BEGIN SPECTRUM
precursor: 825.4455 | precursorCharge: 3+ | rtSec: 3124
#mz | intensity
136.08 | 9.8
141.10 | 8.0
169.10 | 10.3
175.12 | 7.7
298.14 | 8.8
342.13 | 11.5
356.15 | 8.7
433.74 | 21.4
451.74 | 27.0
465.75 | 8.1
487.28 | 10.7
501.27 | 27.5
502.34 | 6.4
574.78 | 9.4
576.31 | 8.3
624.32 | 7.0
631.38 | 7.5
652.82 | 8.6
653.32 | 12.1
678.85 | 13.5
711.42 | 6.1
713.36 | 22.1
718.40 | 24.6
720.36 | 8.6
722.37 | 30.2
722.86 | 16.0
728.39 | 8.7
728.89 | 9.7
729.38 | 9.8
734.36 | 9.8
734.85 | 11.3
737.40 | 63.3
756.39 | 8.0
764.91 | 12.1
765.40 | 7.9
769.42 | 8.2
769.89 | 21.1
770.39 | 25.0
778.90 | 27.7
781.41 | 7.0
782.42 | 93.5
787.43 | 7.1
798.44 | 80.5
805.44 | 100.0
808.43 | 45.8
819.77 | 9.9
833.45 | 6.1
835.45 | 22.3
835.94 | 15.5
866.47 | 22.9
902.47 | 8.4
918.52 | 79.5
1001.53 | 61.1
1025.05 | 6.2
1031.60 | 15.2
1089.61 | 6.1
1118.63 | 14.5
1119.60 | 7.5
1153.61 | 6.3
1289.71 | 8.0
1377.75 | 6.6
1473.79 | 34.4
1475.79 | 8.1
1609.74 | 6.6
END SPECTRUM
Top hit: APEKPLHEVPSGNSLLSSETILR [0.99]
Modifications: none
Molecular formula: C108H180N30O36
Monoisotopic mass: 2473.3177 Da
Precursor error: -1.2 ppm
Bonds covered: 14 of 22
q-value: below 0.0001
Source protein: SH3 domain-containing kinase-binding protein 1 (SH3KBP1, Q96B97)
Location: 69-91
Protein's organism: Homo sapiens
Precursor neutral mass: 2473.315 Da
Stretches of unproven order: A1-P2, P5-E8, P10-S11, G12-N13, T20-L22
Identified fragments:
y1 175.12
y4 502.34
y5 631.38
y6 718.40
y7 805.44
y8 918.52
y9 1031.60
y10 1118.63
y12 1289.71
y14 1473.79
y14^2 737.40
y19^2 1025.05
y21^2 1153.61
b2 169.10
b3 298.14
b8 902.47
b8^2 451.74
b9 1001.53
b9^2 501.27
b13^2 678.85
b14^2 722.37
b15^2 778.90
b16^2 835.45
y7-18 787.43
y14-18^2 728.39
y14-17^2 728.89
b7-17 756.39
b14-18^2 713.36
b15-18^2 769.89
b15-17^2 770.39
a2 141.10
parent-17^3 819.77
int. PSGN 356.15
int. PLHEV 576.31
y14-17^2 13C 729.38

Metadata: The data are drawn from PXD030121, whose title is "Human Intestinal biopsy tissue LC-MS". Organism(s): Homo sapiens. Biopsy ground in liquid nitrogen, TCA/acetone precipitation, urea solubilisation, reduction/alkylation, trypsin digestion; EASY-nLC 1200 nanoflow LC, Orbitrap Exploris 480, label-free. The peptides result from digestion with trypsin. Instrument: Orbitrap Exploris 480; fragmentation: HCD.